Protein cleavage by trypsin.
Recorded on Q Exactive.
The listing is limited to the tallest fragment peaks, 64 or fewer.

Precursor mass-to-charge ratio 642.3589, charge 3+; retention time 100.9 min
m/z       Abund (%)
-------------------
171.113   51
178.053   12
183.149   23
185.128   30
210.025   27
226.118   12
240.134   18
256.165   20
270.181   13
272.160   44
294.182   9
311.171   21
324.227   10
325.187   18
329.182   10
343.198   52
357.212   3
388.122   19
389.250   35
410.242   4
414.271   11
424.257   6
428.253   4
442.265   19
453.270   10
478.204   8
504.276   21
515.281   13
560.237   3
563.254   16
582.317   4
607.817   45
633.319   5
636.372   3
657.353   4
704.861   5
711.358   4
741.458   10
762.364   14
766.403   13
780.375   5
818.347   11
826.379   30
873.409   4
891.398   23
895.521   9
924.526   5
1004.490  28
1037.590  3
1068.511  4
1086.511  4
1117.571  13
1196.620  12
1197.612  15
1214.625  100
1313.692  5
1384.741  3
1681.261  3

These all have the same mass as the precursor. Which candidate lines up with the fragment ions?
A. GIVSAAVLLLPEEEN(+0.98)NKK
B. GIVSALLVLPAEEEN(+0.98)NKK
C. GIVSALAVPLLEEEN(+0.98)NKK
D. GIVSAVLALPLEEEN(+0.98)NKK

C, i.e. GIVSALAVPLLEEEN(+0.98)NKK. The number of matched b and y ions is 11 for A, 10 for B, 16 for C and 12 for D.

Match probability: 90%
Runners-up: GIVSALAVPLLEEENN(+0.98)KK (5%)
Ions assigned (first sequence): y3 (389.250); y4 (504.276); y5 (633.319); y6 (762.364); y7 (891.398); y8 (1004.490); y9 (1117.571); y10 (1214.625); y10++ (607.817); y11 (1313.692); y11++ (657.353); y12 (1384.741); b2 (171.113); b3 (270.181); b4 (357.212); b5 (428.253); y10-H2O (1196.620); y10-NH3 (1197.612); b5-H2O (410.242); internal-AL (185.128); internal-ALA (256.165); internal-SAL (272.160); internal-PLL (324.227); internal-SALA (343.198); internal-PLLE (453.270); internal-PLLEE (582.317); internal-PLLEEE (711.358)